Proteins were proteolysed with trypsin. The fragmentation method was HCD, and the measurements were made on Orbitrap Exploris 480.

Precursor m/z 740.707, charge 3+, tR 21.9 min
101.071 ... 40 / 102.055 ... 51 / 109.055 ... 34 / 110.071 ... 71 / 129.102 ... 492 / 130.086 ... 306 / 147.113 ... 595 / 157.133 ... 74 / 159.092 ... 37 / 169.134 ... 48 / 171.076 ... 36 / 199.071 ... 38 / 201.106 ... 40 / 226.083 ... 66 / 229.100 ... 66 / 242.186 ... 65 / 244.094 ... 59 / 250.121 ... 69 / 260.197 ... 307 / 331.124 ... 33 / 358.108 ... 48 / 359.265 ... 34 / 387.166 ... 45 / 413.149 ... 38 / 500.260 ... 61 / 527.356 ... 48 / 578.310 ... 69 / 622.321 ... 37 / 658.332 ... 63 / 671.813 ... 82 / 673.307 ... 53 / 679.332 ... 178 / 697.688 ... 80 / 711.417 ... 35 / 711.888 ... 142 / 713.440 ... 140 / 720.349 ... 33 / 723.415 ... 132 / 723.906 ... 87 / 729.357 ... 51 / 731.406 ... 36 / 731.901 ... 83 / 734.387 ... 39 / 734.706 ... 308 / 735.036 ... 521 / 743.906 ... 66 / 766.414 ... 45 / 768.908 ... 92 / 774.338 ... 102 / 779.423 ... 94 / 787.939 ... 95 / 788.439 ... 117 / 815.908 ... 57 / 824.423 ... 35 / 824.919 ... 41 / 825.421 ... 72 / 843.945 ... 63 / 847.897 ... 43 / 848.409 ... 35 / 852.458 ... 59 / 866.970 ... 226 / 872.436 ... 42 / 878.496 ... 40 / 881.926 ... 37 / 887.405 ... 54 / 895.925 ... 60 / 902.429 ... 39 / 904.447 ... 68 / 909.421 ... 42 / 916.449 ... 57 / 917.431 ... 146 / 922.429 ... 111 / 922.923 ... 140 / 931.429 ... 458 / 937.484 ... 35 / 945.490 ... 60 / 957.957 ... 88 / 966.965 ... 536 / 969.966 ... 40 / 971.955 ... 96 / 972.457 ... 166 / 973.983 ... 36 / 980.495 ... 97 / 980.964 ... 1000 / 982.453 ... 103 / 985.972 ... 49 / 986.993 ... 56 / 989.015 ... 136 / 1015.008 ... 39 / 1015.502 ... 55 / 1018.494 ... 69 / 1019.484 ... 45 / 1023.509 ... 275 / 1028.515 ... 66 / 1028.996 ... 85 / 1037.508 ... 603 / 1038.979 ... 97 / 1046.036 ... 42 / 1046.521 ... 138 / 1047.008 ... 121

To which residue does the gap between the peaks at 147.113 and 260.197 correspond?
Gap 113.084: leucine or isoleucine (L/I), residue mass 113.084.

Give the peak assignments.
102.06 = a1, 129.10 = y1-H2O, 130.09 = y1-NH3, 147.11 = y1, 159.09 = immonium W, 226.08 = b2-H2O, 242.19 = y2-H2O, 244.09 = b2, 260.20 = y2, 331.12 = b3, 359.27 = y3, 387.17 = int. WEA, 671.81 = b11²⁺, 720.35 = b12²⁺, 734.71 = p-H2O³⁺, 735.04 = p-NH3³⁺, 743.91 = y13-NH3²⁺, 779.42 = y14-NH3²⁺, 787.94 = y14²⁺, 788.44 = y14²⁺ iso1, 843.95 = y15-NH3²⁺, 852.46 = y15²⁺, 878.50 = y8, 887.41 = b15-NH3²⁺, 895.93 = b15²⁺, 922.43 = b16-H2O²⁺, 922.92 = b16-NH3²⁺, 931.43 = b16²⁺, 945.49 = y16²⁺, 971.96 = b17-H2O²⁺, 972.46 = b17-NH3²⁺, 980.50 = y17-NH3²⁺, 980.96 = b17²⁺, 989.02 = y17²⁺, 1028.52 = b18-H2O²⁺, 1029.00 = b18-NH3²⁺, 1037.51 = b18²⁺, 1046.04 = y18²⁺

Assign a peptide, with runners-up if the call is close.
1) ENSWEAPSRERPYSTAVLK, high, 99%

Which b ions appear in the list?
b2, b3, b11, b12, b15, b16, b17 and b18.

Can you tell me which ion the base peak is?
At m/z 980.964: b17²⁺, corresponding to the first 17 residues (ENSWEAPSRERPYSTAV), charge 2+.

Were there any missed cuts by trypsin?
Missed after R9; count 1.